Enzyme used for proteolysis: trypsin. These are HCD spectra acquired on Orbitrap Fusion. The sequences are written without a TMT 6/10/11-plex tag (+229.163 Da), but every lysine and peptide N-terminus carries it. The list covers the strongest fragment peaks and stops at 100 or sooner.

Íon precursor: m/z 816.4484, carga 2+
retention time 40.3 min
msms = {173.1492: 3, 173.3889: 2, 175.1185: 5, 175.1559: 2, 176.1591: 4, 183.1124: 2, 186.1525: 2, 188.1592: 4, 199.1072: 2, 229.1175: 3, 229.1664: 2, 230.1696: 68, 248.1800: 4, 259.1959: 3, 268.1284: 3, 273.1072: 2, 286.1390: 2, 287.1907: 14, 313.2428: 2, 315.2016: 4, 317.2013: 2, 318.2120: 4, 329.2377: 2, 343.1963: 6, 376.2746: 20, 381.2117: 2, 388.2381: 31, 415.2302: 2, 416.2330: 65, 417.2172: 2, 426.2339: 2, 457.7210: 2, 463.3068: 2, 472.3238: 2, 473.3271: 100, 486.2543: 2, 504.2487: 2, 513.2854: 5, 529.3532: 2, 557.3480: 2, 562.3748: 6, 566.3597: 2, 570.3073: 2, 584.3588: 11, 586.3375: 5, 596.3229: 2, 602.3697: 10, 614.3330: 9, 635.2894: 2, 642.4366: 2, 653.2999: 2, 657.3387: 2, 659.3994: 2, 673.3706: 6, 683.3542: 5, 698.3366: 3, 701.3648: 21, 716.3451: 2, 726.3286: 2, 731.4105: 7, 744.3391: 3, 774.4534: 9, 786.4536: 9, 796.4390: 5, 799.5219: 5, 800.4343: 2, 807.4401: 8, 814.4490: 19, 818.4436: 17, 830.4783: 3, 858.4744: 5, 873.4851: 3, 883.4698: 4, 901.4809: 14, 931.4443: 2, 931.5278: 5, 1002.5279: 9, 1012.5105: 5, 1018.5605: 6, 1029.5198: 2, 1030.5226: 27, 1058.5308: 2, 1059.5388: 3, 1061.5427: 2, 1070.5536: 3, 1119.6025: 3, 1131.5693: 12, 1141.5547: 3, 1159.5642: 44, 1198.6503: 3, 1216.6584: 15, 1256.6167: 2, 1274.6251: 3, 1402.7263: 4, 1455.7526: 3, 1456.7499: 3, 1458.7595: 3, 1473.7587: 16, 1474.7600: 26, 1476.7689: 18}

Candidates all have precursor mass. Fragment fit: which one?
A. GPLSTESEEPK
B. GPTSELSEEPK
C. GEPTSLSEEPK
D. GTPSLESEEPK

C - GEPTSLSEEPK.

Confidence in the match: 99%
Peak identities: {"376.2746": "y(1)", "473.3271": "y(2)", "602.3697": "y(3)", "731.4105": "y(4)", "818.4436": "y(5)", "931.5278": "y(6)", "1018.5605": "y(7)", "1119.6025": "y(8)", "1216.6584": "y(9)", "287.1907": "b(1)", "416.2330": "b(2)", "513.2854": "b(3)", "614.3330": "b(4)", "701.3648": "b(5)", "814.4490": "b(6)", "901.4809": "b(7)", "1030.5226": "b(8)", "1159.5642": "b(9)", "1256.6167": "b(10)", "584.3588": "y(3)-H2O", "800.4343": "y(5)-H2O", "1198.6503": "y(9)-H2O", "596.3229": "b(4)-H2O", "683.3542": "b(5)-H2O", "796.4390": "b(6)-H2O", "883.4698": "b(7)-H2O", "1012.5105": "b(8)-H2O", "1141.5547": "b(9)-H2O", "259.1959": "a(1)", "388.2381": "a(2)", "586.3375": "a(4)", "673.3706": "a(5)", "786.4536": "a(6)", "873.4851": "a(7)", "1002.5279": "a(8)", "1131.5693": "a(9)", "807.4401": "prec-H2O²⁺", "199.1072": "int(PT)", "268.1284": "int(PTS-H2O)", "286.1390": "int(PTS)", "486.2543": "int(PTSLS)", "230.1696": "intact tag"}